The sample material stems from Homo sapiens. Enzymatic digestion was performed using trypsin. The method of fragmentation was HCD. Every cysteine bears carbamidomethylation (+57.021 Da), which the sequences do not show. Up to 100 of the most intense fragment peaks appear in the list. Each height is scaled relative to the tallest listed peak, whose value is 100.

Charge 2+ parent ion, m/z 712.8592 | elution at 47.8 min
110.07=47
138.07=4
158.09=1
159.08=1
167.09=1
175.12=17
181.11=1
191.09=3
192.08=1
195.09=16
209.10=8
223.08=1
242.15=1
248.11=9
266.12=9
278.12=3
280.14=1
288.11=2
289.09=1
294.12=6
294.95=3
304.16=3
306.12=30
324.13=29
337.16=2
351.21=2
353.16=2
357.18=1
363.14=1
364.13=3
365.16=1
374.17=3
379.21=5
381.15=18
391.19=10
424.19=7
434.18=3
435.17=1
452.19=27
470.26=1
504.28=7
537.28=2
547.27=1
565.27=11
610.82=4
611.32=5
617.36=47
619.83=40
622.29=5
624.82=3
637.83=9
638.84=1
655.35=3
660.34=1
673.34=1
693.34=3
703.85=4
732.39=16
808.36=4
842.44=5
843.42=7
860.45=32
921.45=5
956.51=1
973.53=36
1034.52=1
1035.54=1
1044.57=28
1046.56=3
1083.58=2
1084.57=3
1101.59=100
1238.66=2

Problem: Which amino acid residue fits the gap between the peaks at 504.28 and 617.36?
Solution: The residue mass of leucine or isoleucine (L/I) is 113.08, which matches the gap of 113.08.

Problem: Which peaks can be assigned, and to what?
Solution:
- y1, 175.12
- y2, 304.16
- y3, 391.19
- y4, 504.28
- y5, 617.36
- y6, 732.39
- y7, 860.45
- y8, 973.53
- y9, 1044.57
- y10, 1101.59
- y11 2+, 619.83
- y12 2+, 655.35
- b3, 324.13
- b4, 381.15
- b5, 452.19
- b6, 565.27
- b7, 693.34
- b8, 808.36
- b9, 921.45
- b10, 1034.52
- y1-NH3, 158.09
- y3-NH3, 374.17
- y7-H2O, 842.44
- y7-NH3, 843.42
- y8-NH3, 956.51
- y10-H2O, 1083.58
- y10-NH3, 1084.57
- y11-H2O 2+, 610.82
- b3-H2O, 306.12
- b4-H2O, 363.14
- b5-H2O, 434.18
- b6-H2O, 547.27
- a2, 159.08
- a4, 353.16
- a5, 424.19
- a6, 537.28
- parent-H2O 2+, 703.85
- internal HG-CO, 167.09
- internal AH-CO, 181.11
- internal HG, 195.09
- internal AH, 209.10
- internal IQ, 242.15
- internal AHG, 266.12
- internal AHGA, 337.16
- internal IQD, 357.18
- internal HGAI, 379.21
- internal IQDL, 470.26
- immonium H, 110.07
- y11-H2O 2+ isotope, 611.32

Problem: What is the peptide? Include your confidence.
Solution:
#1 DAHGAIQDLLSER: 0.99

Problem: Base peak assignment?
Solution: At m/z 1101.59: y10, corresponding to the last 10 residues (GAIQDLLSER), charge 1+.

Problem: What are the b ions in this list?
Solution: b3, b4, b5, b6, b7, b8, b9 and b10.